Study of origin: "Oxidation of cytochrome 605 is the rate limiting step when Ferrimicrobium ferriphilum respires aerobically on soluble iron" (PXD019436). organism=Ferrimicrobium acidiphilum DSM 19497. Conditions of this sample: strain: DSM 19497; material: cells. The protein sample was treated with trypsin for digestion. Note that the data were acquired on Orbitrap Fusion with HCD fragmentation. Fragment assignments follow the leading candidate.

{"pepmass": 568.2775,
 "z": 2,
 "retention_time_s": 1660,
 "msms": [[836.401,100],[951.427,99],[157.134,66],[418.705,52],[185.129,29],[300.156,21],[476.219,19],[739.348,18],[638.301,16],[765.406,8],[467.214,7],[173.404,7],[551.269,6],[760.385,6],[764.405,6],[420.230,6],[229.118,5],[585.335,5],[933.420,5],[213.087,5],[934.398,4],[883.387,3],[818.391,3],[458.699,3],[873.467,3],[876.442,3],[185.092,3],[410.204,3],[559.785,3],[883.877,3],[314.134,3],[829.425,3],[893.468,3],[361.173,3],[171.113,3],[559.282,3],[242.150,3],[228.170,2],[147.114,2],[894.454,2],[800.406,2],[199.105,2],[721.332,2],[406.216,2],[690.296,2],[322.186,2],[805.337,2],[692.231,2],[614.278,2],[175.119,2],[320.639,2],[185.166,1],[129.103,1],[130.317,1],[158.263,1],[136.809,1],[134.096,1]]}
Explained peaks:
| m/z | ion |
|---|---|
| 129.103 | y1-H2O |
| 147.114 | y1 |
| 157.134 | a2 |
| 185.092 | int(DP-CO) |
| 185.129 | b2 |
| 213.087 | int(DP) |
| 229.118 | int(ID) |
| 300.156 | b3 |
| 314.134 | int(DPT) |
| 361.173 | y6-H2O²⁺ |
| 418.705 | y7²⁺ |
| 420.230 | y3 |
| 467.214 | y8-H2O²⁺ |
| 476.219 | y8²⁺ |
| 551.269 | y4 |
| 638.301 | y5 |
| 690.296 | int(PTSMC[Carbamidomethyl]L) |
| 721.332 | y6-H2O |
| 739.348 | y6 |
| 818.391 | y7-H2O |
| 836.401 | y7 |
| 933.420 | y8-H2O |
| 934.398 | y8-NH3 |
| 951.427 | y8 |
Peptide: AIDPTSMC[Carbamidomethyl]LK
Probability: 99%
Modified residues: carbamidomethylation on C8 | Molecular formula: C47H82N12O16S2 | Calculated mass: 1134.5413 Da | Mass error: -0.8 ppm | Share of listed intensity explained: 83% | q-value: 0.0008 | Source protein: Electron transfer flavoprotein subunit beta (etfB2, A0A0D8FTU7) | Taxon: Ferrimicrobium acidiphilum | Termini: one end was not made by the enzyme | Order not fixed by the main ion series: A1-I2, C8-L9